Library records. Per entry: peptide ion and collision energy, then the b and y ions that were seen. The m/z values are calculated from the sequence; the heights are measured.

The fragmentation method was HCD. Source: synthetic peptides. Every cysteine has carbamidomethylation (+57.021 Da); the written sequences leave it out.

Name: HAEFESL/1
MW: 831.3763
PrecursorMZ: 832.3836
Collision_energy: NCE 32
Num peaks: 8
132.10 2 y1
209.10 100 b2
219.13 4 y2
338.15 44 b3
485.21 25 b4
495.24 1 y4
614.26 33 b5
701.29 12 b6

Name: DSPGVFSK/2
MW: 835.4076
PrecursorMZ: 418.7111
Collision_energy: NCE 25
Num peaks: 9
147.11 2 y1
203.07 13 b2
234.14 3 y2
317.68 100 y6²⁺
361.20 2 y7²⁺
381.21 7 y3
480.28 3 y4
537.30 17 y5
634.36 48 y6

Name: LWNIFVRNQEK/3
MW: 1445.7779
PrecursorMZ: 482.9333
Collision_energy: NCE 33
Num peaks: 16
147.11 12 y1
276.16 5 y2
300.17 18 b2
414.21 8 b3
460.75 26 y7²⁺
517.29 27 y8²⁺
522.29 13 b8²⁺
574.31 100 y9²⁺
650.84 3 b10²⁺
667.35 64 y10²⁺
674.36 12 y5
773.43 22 y6
920.49 71 y7
1033.58 14 y8
1043.58 3 b8
1147.62 7 y9

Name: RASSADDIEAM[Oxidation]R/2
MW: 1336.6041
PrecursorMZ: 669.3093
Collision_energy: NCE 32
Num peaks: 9
175.12 36 y1
393.19 18 y3
588.27 55 b6
635.32 36 y5
703.30 100 b7
750.35 18 y6
816.38 9 b8
945.43 36 b9
1016.46 18 b10

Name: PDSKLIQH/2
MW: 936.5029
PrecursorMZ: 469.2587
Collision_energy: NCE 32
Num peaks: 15
156.08 100 y1
213.09 16 b2
284.14 7 y2
300.12 5 b3
363.22 6 y6²⁺
397.22 8 y3
420.73 4 y7²⁺
428.21 7 b4
510.30 9 y4
541.30 7 b5
638.40 4 y5
654.38 6 b6
725.43 13 y6
782.44 10 b7
840.46 14 y7

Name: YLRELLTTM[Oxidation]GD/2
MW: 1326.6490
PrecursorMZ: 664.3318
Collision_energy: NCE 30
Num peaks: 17
134.04 12 y1
191.07 26 y2
277.15 4 b2
338.10 87 y3
394.74 8 b6²⁺
433.26 9 b3
439.15 41 y4
495.78 3 b8²⁺
540.20 27 y5
562.30 13 b4
653.28 6 y6
675.38 45 b5
788.47 100 b6
889.51 58 b7
990.56 54 b8
1051.51 7 y9
1137.60 11 b9

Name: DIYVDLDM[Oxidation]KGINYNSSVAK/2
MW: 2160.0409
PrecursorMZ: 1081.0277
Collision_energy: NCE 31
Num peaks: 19
147.11 19 y1
218.15 47 y2
229.12 55 b2
317.22 18 y3
392.18 100 b3
404.25 19 y4
605.33 16 y6
606.28 29 b5
664.34 3 y12²⁺
719.36 8 b6
768.39 13 y7
778.39 3 y14²⁺
882.43 34 y8
995.52 10 y9
1052.54 44 y10
1166.54 5 b10
1180.63 11 y11
1327.67 3 y12
1442.69 3 y13

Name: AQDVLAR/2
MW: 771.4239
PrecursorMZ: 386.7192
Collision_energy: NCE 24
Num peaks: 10
175.12 4 y1
200.10 27 b2
246.16 7 y2
315.13 8 b3
351.20 4 y6²⁺
359.24 15 y3
414.20 1 b4
458.31 17 y4
573.34 100 y5
701.39 2 y6

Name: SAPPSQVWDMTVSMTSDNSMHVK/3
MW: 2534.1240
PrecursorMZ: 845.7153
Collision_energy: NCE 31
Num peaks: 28
147.11 20 y1
159.08 14 b2
246.18 12 y2
256.13 6 b3
353.18 3 b4
383.24 38 y3
459.21 6 y8²⁺
509.73 14 y9²⁺
514.28 11 y4
568.27 4 b6
575.26 7 y10²⁺
601.31 14 y5
618.77 12 y11²⁺
715.36 31 y6
830.38 27 y7
917.41 85 y8
1018.46 100 y9
1099.49 4 b10
1140.51 5 y20²⁺
1149.50 39 y10
1189.03 16 y21²⁺
1200.54 3 b11
1236.53 88 y11
1335.60 29 y12
1436.65 13 y13
1567.69 6 y14
1682.72 3 y15
1868.80 3 y16

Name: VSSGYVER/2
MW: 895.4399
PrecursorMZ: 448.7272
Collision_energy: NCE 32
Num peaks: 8
175.12 44 y1
187.11 17 b2
304.16 9 y2
403.23 21 y3
566.29 13 y4
623.31 31 y5
710.35 92 y6
797.38 100 y7

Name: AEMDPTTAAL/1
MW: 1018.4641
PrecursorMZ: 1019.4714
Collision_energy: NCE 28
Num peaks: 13
201.09 18 b2
203.14 4 y2
332.13 4 b3
375.22 6 y4
447.15 30 b4
476.27 2 y5
544.21 8 b5
573.32 100 y6
645.25 24 b6
746.30 48 b7
817.34 98 b8
819.39 3 y8
888.38 60 b9